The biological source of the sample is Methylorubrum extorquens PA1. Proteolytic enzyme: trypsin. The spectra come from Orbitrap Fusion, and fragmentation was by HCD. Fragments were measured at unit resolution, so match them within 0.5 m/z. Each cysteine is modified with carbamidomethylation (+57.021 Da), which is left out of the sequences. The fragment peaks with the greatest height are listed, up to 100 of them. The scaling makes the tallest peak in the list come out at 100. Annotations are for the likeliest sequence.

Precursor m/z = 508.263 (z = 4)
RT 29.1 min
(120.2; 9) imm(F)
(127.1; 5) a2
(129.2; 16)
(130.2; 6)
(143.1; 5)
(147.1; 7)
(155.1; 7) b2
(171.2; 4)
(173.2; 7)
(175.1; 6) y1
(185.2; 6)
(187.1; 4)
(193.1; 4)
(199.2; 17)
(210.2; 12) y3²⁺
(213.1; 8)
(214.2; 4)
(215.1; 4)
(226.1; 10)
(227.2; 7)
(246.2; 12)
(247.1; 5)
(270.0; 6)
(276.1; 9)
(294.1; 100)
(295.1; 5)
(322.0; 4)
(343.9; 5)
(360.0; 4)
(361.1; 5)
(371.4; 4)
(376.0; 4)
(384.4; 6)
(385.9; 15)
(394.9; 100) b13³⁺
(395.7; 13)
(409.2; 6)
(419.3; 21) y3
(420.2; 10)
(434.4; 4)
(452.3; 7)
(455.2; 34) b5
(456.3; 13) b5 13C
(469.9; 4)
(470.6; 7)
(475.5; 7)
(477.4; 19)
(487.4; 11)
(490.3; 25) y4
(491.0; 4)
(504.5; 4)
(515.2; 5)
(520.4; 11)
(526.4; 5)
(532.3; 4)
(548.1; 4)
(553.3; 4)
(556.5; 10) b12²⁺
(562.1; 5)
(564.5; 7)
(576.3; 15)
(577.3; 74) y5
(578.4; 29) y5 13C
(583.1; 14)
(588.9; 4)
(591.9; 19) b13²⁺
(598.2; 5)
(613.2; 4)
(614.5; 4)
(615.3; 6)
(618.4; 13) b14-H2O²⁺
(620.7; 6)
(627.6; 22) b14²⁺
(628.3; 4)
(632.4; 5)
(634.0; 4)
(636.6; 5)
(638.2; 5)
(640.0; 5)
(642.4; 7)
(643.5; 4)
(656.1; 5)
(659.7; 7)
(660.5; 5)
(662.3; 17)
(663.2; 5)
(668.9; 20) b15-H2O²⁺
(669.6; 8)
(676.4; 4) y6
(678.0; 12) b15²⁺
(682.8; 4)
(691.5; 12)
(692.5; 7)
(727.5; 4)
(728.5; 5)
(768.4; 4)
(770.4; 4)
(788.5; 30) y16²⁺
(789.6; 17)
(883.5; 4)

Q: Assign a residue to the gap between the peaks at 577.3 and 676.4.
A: The spacing comes out at 99.1. That corresponds to valine (V), residue mass 99.1.

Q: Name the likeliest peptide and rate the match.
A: GPKGDPGSKGETAATVSAPFR
P(correct): 0.99
Also possible: none

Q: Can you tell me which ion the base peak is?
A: m/z 394.9 is labelled b13³⁺, which refers to the first 13 residues (GPKGDPGSKGETA), charge 3+.

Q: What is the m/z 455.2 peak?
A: The ion observed at m/z 455.2 is b5. It represents the first 5 residues (GPKGD), charge 1+.

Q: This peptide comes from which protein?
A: Collagen-like protein (TK0001_5335, A0A2N9AX65), residues 220 to 240.

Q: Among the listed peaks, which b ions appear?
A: b2, b5, b12, b13, b14 and b15.